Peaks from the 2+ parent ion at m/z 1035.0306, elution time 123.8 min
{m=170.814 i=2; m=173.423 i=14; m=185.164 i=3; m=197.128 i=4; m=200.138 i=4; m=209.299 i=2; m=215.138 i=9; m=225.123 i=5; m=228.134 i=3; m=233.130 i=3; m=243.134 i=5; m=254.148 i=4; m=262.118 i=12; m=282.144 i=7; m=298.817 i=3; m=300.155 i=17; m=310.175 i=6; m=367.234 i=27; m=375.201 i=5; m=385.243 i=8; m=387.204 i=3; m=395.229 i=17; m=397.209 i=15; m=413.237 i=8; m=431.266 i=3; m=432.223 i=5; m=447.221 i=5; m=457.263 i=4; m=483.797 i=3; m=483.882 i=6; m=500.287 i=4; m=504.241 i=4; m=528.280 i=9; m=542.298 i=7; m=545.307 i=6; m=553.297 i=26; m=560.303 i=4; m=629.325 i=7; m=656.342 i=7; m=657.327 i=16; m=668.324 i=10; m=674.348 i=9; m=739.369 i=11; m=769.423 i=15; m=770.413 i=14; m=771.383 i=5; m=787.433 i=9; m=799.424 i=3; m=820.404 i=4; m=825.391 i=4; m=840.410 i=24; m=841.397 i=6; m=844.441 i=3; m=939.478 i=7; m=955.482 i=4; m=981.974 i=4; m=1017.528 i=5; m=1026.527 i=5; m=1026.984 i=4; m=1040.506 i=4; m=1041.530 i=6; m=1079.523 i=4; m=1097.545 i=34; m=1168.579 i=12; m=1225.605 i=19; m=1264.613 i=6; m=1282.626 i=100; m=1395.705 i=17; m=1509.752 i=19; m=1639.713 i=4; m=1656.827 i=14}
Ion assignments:
- y2, 310.175
- y3, 397.209
- y5, 553.297
- y6, 668.324
- y7, 739.369
- y8, 840.410
- y9, 939.478
- y11, 1097.545
- y12, 1168.579
- y13, 1225.605
- y14, 1282.626
- y15, 1395.705
- y16, 1509.752
- y17, 1656.827
- b2, 243.134
- b3, 300.155
- b4, 413.237
- b5, 560.303
- b6, 674.348
- b7, 787.433
- y11-H2O, 1079.523
- y14-H2O, 1264.613
- y17-NH3²⁺, 820.404
- b2-H2O, 225.123
- b3-H2O, 282.144
- b4-H2O, 395.229
- b5-H2O, 542.298
- b6-H2O, 656.342
- b6-NH3, 657.327
- b7-H2O, 769.423
- b7-NH3, 770.413
- b10-NH3, 955.482
- a2, 215.138
- a4, 385.243
- precursor-NH3²⁺, 1026.527
- int NI-CO, 200.138
- int NI, 228.134
- int FN, 262.118
- int IFN, 375.201
- int IGIF, 431.266
- int GIFN, 432.223
Candidates:
  EIGIFNIGGAGTVTADGVSYK (99%)
Modifications: none
Error: -0.5 ppm
Matched intensity: 77%
Bonds covered: 16 of 20
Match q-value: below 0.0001
Protein's organism: [Clostridium] asparagiforme
Order not shown by the fragments: E1-I2, G11-T12, G17-V18, Y20-K21

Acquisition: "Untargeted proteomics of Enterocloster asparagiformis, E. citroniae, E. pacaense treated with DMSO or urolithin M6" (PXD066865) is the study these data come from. Sample details: material: cell lysate; treatment: vehicle (DMSO); time: 4 h. The proteins had been digested by trypsin. The experiment used Orbitrap Fusion as its mass spectrometer.